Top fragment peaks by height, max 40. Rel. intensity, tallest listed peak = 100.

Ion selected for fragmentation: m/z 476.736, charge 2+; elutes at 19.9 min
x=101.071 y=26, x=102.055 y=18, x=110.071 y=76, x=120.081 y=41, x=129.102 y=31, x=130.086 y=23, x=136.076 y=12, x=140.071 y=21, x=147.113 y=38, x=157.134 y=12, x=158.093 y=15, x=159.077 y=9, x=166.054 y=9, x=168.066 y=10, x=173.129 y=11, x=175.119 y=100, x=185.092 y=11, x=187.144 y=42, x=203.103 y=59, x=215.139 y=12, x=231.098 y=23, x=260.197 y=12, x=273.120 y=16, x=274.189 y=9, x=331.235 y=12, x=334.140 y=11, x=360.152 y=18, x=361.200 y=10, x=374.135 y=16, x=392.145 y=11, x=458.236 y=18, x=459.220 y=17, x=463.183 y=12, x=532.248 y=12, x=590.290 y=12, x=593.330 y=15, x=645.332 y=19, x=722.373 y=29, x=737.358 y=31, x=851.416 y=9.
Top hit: TEEFDAIK
Assignment confidence: high, 99%
Share of listed intensity explained: 40% | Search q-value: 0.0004 | Order not shown by the fragments: F4-D5
Ions assigned: 102.055 is Imm-E; 120.081 is Imm-F; 129.102 is y1-H2O; 130.086 is y1-NH3; 147.113 is y1; 203.103 is a2; 231.098 is b2; 260.197 is y2; 331.235 is y3; 334.140 is int FDA; 374.135 is int EFD-H2O; 392.145 is int EFD; 463.183 is int EFDA; 593.330 is y5; 722.373 is y6; 851.416 is y7

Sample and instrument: Proteins were cut into peptides with trypsin. Fragmentation = HCD.